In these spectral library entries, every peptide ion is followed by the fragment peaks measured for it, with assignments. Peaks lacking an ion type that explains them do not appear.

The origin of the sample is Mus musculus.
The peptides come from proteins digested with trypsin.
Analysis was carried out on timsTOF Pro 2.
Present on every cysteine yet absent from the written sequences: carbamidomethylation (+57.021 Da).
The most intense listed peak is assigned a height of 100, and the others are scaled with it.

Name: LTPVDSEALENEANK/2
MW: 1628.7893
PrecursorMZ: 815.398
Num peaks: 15
411.259 2 b(4)
526.285 1 b(5)
575.274 3 y(5)
599.265 1 internal PVDSEA
704.325 3 y(6)
742.361 2 b(7)
813.405 1 b(8)
888.440 3 y(8)
1017.484 2 y(9)
1104.522 2 y(10)
1219.540 3 y(11)
1397.645 4 y(13)-H2O
1415.658 100 y(13)
1516.707 4 y(14)
1629.789 21 prec
How sure: near certain, 99%

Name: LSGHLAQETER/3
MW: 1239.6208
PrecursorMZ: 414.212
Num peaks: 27
264.107 3 internal SGH-H2O
282.117 29 internal SGH
290.162 3 b(6)++
304.156 2 y(2)
308.169 2 internal GHL
322.652 2 y(5)-H2O++
367.206 5 a(4)
395.203 12 b(4)
405.207 28 y(3)
483.237 3 y(8)-H2O++
508.281 3 b(5)
512.245 2 y(9)-NH3++
516.242 4 y(4)-H2O
520.755 9 y(9)++
534.249 25 y(4)
551.329 6 a(6)
579.328 4 b(6)
645.285 13 y(5)-NH3
662.306 43 y(5)
715.323 18 y(6)-H2O
733.345 91 y(6)
828.400 6 y(7)-H2O
846.425 62 y(7)
966.465 6 y(8)-NH3
983.481 33 y(8)
1109.513 30 y(10)-H2O
1127.536 100 y(10)
How sure: near certain, 99%

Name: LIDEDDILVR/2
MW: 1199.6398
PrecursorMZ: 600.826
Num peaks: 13
342.199 2 b(3)
387.272 7 y(3)
471.237 2 b(4)
475.130 2 internal DEDD
478.736 2 y(8)-H2O++
544.286 3 y(9)++
592.319 2 prec-NH3++
615.380 11 y(5)
701.294 5 b(6)
730.405 24 y(6)
859.452 9 y(7)
957.467 4 y(8)-NH3
974.477 100 y(8)
How sure: near certain, 99%

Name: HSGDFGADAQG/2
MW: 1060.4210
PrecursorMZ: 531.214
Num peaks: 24
244.093 3 internal GAD
257.125 2 y(3)-H2O
258.107 3 y(3)-NH3
275.133 3 y(3)
276.131 1 internal FGA
282.116 2 b(3)
373.135 2 y(4)-NH3
379.137 2 b(4)-H2O
391.157 2 internal DFGA
394.152 5 b(8)++
397.145 4 b(4)
516.220 1 a(5)
522.208 2 prec-H2O++
544.211 13 b(5)
601.232 48 b(6)
644.276 6 a(7)
654.260 8 b(7)-H2O
672.269 46 b(7)
759.303 2 a(8)
769.291 6 b(8)-H2O
787.296 100 b(8)
830.342 6 a(9)
840.323 6 b(9)-H2O
858.337 48 b(9)
How sure: near certain, 99%